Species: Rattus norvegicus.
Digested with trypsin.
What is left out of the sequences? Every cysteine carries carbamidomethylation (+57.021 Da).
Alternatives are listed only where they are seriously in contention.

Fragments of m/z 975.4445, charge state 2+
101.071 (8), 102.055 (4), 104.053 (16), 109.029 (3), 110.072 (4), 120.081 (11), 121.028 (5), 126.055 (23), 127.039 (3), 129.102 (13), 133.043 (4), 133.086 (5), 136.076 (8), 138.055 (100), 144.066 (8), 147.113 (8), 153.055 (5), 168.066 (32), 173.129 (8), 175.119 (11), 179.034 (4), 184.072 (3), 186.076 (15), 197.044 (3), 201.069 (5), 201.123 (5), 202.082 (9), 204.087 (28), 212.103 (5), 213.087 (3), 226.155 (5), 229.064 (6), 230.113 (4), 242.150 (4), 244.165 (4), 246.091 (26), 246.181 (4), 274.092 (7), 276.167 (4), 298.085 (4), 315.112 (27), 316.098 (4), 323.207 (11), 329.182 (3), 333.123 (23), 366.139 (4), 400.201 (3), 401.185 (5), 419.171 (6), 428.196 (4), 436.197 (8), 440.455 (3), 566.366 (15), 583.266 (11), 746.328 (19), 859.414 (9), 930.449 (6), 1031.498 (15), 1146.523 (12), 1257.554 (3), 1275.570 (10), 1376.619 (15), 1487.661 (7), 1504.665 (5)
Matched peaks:
175.119  y1+
276.167  y2+
436.197  y3+
583.266  y4+
746.328  y5+
859.414  y6+
930.449  y7+
1031.498  y8+
1146.523  y9+
1275.570  y10+
1376.619  y11+
1504.665  y12+
246.091  b2+
333.123  b3+
419.171  y3-NH3+
1257.554  y10-H2O+
229.064  b2-NH3+
315.112  b3-H2O+
316.098  b3-NH3+
428.196  b4-H2O+
173.129  SL-CO internal
184.072  NS-H2O internal
201.123  SL internal
202.082  NS internal
212.103  QT-H2O internal
230.113  QT internal
242.150  LQ internal
329.182  SLQ internal
101.071  imm(Q)
102.055  imm(E)
104.053  imm(M)
120.081  imm(F)
133.043  imm(C(cam))
136.076  imm(Y)
Top hit: MNSLQTEDTAIYFCTR
Match confidence: 0.99
PTMs: only the fixed ones
Calculated monoisotopic mass: 1948.8659 Da
Mass error: +4.4 ppm
Intensity explained: 49%
Bond coverage: 14 of 15
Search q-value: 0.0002
Stretches of unproven order: M1-N2